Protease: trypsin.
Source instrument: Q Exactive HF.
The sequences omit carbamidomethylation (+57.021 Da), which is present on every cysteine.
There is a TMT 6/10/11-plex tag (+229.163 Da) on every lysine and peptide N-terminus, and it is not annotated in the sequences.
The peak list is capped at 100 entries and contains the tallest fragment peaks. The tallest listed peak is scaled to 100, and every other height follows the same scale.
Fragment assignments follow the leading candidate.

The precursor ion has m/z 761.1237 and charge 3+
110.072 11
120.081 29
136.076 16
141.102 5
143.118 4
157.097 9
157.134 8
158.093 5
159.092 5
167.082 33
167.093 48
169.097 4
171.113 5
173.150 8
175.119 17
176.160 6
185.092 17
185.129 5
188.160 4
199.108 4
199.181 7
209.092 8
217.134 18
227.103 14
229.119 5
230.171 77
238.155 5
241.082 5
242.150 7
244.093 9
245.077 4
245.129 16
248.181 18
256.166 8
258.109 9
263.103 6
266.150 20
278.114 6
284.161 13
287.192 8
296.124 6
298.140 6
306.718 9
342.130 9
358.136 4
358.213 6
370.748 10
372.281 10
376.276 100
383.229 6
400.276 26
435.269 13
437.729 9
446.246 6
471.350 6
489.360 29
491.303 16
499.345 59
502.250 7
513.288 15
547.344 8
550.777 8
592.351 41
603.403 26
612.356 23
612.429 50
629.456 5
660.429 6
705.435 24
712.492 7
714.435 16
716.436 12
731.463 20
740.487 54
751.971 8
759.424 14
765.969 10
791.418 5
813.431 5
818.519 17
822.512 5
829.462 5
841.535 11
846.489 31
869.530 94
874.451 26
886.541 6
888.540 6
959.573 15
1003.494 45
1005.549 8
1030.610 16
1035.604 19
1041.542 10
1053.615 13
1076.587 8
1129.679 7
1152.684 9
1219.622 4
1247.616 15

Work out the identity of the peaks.
376.276 → y1
489.360 → y2
603.403 → y3
731.463 → y4
846.489 → y5
959.573 → y6
1030.610 → y7
1129.679 → y8
287.192 → b1
400.276 → b2
499.345 → b3
612.429 → b4
740.487 → b5
869.530 → b6
1053.615 → b8
1152.684 → b9
714.435 → y4-NH3
829.462 → y5-NH3
1035.604 → b8-H2O
372.281 → a2
471.350 → a3
712.492 → a5
841.535 → a6
266.150 → internal PSV-H2O
284.161 → internal PSV
358.136 → internal DQN
383.229 → internal PSVV
230.171 → tag ion

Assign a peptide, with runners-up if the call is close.
GIVLQEPSVVAIDQNLK
Assignment confidence: near certain, 99%